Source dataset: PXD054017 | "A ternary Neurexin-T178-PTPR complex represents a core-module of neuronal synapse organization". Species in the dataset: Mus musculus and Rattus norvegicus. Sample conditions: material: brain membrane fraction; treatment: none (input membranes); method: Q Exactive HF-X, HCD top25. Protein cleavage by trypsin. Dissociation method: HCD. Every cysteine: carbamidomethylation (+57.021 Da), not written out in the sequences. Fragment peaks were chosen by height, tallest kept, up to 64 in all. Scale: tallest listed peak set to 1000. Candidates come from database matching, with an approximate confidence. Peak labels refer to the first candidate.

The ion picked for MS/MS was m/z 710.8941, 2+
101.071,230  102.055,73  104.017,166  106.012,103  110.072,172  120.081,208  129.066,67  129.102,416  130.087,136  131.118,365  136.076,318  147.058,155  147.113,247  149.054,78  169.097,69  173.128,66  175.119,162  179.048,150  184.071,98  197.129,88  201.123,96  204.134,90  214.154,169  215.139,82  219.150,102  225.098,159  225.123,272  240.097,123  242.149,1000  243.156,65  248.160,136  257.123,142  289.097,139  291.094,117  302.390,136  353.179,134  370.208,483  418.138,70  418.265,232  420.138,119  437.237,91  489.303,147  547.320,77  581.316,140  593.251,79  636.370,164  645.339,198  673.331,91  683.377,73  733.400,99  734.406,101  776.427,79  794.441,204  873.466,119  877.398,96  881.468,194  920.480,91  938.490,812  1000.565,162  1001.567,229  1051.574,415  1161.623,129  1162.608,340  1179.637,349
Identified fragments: {"147.113": "y(1) +K", "248.160": "y(2) +T", "418.265": "y(4) +GL", "489.303": "y(5) +A", "636.370": "y(6) +F", "794.441": "y(8) +GT", "881.468": "y(9) +S", "938.490": "y(10) +G", "1051.574": "y(11) +L", "1179.637": "y(12) +Q", "242.149": "b(2) +IQ", "370.208": "b(3) +Q", "129.102": "y(1)-18", "130.087": "y(1)-17", "776.427": "y(8)-18", "920.480": "y(10)-18", "1161.623": "y(12)-18", "1162.608": "y(12)-17", "581.316": "y(12)-18^2", "645.339": "y(13)-18^2", "225.123": "b(2)-17", "353.179": "b(3)-17", "214.154": "a(2)", "129.066": "int. AG", "197.129": "int. LT-18", "215.139": "int. LT", "257.123": "int. QQ", "101.071": "Imm-Q", "120.081": "Imm-F", "243.156": "b(2)+i"}
Leading candidate: IQQLGSGTFAGLTK [99%]
Formula: C63H105N17O20 | Share of listed intensity explained: 63% | Bond coverage: 10 of 13 | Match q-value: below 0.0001 | Order not fixed by the main ion series: I1-Q2, G7-T8, G11-L12